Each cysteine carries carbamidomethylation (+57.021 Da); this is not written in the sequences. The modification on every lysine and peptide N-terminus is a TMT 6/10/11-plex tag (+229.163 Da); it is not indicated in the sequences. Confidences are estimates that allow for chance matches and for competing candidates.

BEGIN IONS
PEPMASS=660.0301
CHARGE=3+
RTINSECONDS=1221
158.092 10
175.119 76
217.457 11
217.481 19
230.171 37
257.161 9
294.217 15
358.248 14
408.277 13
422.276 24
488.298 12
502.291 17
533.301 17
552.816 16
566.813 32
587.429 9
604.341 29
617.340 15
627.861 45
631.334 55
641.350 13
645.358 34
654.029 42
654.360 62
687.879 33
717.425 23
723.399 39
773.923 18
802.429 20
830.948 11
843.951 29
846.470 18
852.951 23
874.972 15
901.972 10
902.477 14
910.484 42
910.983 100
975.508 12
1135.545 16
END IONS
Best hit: KQQCEELATGTVR, 0.99
Molecular formula: C77[13C]8H146N22[15N]2O27S | Precursor mass error: -1.7 ppm | Share of listed intensity explained: 66% | Cleavages seen: 12 of 12 | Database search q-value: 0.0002 | Neutral mass: 1977.068 Da | Residues whose order the peaks leave open: none
Peak assignments:
- 158.09: y1-NH3+
- 175.12: y1+
- 230.17: intact tag
- 257.16: y2-NH3+
- 294.22: b1++
- 358.25: b2++
- 422.28: b3++
- 502.29: b4++
- 533.30: y5+
- 566.81: b5++
- 587.43: b1+
- 604.34: y6+
- 631.33: b6++
- 654.03: p-H2O+++
- 654.36: p-NH3+++
- 687.88: b7++
- 717.43: y7+
- 723.40: b8++
- 773.92: b9++
- 802.43: b10++
- 843.95: b11-H2O++
- 846.47: y8+
- 852.95: b11++
- 902.48: b12++
- 975.51: y9+
- 1135.55: y10+

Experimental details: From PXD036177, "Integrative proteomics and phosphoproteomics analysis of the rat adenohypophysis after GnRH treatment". Sample origin: Rattus norvegicus. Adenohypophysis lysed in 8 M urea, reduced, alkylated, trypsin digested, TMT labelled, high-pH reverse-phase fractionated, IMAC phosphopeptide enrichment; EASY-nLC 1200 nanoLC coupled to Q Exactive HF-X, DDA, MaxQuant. Sample details: material: adenohypophysis; multiplexed conditions: negative control and GnRH (gonadorelin) treated. Proteins were proteolysed with trypsin. Peptide fragmentation: HCD.